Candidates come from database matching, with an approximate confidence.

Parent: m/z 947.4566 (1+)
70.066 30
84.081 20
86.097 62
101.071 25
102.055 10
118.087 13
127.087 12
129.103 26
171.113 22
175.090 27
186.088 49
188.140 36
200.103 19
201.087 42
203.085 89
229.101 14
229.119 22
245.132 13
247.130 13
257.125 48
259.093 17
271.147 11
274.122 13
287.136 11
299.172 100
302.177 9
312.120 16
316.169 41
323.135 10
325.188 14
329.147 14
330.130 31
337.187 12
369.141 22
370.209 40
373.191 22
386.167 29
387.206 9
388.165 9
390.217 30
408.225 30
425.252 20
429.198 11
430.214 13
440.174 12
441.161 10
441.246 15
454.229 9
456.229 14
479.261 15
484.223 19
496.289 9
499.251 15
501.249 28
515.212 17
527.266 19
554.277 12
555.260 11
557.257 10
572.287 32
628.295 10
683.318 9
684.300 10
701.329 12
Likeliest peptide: AMLGQAEEV
Conf.: 0.99
Mods: none; Calculated mass: 946.4430 Da; Precursor mass error: +6.7 ppm; Bonds covered: 7 of 8; Protein: T-complex protein 1 subunit alpha (TCP1, P17987); Organism: Homo sapiens; Order taken from the database: A1-M2
Identified fragments: 86.097 imm. L/I, 101.071 imm. Q, 102.055 imm. E, 118.087 y1, 175.090 a2, 203.085 b2, 229.119 y2-18, 247.130 y2, 257.125 int(GQA), 299.172 int(LGQ), 312.120 int(AEE-18), 316.169 b3, 329.147 int(QAE), 330.130 int(AEE), 370.209 int(LGQA), 373.191 b4, 386.167 int(GQAE), 429.198 y4-18, 430.214 int(MLGQ), 484.223 b5-17, 501.249 b5, 554.277 b6-18, 555.260 b6-17, 557.257 y5-18, 572.287 b6, 683.318 b7-18, 684.300 b7-17, 701.329 b7

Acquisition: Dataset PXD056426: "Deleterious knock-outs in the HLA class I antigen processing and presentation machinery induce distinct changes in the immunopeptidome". The sample under study is from Homo sapiens. Conditions of this sample: strain: HAP1; material: cultured cells; extract: HLA class I immunopeptides (W6/32 immunoprecipitation). Digestion enzyme: none used. The measurements used Q Exactive HF as the mass spectrometer and HCD for fragmentation.